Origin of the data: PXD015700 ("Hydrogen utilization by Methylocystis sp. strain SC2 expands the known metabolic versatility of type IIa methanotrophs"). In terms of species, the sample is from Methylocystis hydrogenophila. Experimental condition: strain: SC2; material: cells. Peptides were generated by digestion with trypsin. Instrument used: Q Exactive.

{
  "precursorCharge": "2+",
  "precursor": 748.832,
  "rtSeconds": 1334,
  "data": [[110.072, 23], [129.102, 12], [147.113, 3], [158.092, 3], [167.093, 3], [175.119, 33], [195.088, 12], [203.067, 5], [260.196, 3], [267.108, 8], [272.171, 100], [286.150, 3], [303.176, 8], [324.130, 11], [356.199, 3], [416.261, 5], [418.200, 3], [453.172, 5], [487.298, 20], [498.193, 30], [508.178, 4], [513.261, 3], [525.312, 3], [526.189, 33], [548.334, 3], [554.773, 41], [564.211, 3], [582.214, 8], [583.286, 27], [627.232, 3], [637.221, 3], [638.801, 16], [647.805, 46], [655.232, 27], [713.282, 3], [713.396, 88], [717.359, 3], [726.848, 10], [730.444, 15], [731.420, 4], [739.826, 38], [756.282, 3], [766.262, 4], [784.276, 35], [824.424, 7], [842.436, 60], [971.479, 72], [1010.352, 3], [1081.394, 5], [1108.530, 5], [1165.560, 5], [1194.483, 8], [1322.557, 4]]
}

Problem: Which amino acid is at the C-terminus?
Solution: The residue is arginine (R).

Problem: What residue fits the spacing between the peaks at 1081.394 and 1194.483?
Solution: It works out to 113.089, which fits leucine or isoleucine (L/I) (residue mass 113.084).

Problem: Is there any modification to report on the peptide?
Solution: No reportable modification.

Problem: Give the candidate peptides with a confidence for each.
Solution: {"SDEGHEEPEALQR": "confident, 99%"}

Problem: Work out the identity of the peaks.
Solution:
mz,ion
110.072,Imm-H
158.092,y1-NH3
167.093,internal-GH-CO
175.119,y1
195.088,internal-GH
203.067,b2
267.108,internal-HE
286.150,y2-NH3
303.176,y2
324.130,internal-EGH
416.261,y3
453.172,internal-EGHE
487.298,y4
498.193,a5
508.178,b5-H2O
526.189,b5
554.773,y9++
583.286,y10++
627.232,a6
637.221,b6-H2O
638.801,y11-H2O++
647.805,y11++
655.232,b6
713.396,y6
739.826,prec-H2O++
756.282,a7
766.262,b7-H2O
784.276,b7
824.424,y7-H2O
842.436,y7
971.479,y8
1081.394,b10
1108.530,y9
1165.560,y10
1194.483,b11
1322.557,b12